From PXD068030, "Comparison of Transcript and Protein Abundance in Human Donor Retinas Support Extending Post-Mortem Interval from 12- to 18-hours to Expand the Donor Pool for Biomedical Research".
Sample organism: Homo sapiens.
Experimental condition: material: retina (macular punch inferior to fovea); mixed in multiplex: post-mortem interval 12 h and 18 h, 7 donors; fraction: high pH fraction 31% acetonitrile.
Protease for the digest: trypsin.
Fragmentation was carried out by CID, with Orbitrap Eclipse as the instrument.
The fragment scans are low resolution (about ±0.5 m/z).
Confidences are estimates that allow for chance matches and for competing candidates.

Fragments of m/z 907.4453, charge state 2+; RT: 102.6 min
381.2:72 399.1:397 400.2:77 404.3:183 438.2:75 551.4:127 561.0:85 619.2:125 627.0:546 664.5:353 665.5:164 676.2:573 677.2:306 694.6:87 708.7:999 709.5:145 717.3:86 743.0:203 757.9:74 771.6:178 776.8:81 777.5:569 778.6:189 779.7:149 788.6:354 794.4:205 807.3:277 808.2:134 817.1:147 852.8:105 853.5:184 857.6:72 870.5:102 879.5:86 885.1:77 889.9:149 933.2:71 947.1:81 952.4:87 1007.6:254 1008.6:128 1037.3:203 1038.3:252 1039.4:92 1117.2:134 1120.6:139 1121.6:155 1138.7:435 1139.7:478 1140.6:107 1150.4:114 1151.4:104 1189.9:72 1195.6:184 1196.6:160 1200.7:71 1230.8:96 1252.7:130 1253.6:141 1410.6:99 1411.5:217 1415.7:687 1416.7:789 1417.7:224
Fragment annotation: 381.2 y3-H2O; 399.1 y3; 400.2 y3+i; 404.3 b1; 551.4 b2; 619.2 y5; 664.5 b3; 665.5 b3+i; 676.2 y6; 677.2 y6+i; 777.5 b4; 778.6 b4+i; 807.3 y7; 808.2 y7+i; 1007.6 b6; 1008.6 b6+i; 1037.3 y9; 1120.6 b7-H2O; 1138.7 b7; 1150.4 y10; 1151.4 y10+i; 1195.6 b8; 1196.6 b8+i; 1252.7 b9; 1410.6 y12; 1415.7 b10
Sequence: [TMTpro]-VFIIETMGGYC[Carbamidomethyl]GY
Estimated probability: 0.99
Mods: a TMTpro tag on the N-terminus and carbamidomethylation on C11 | Monoisotopic mass: 1812.8751 Da | Matched intensity: 46% | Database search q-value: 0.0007 | Neutral mass: 1812.876 Da | Residues the ladder does not order: E5-T6, C11-Y13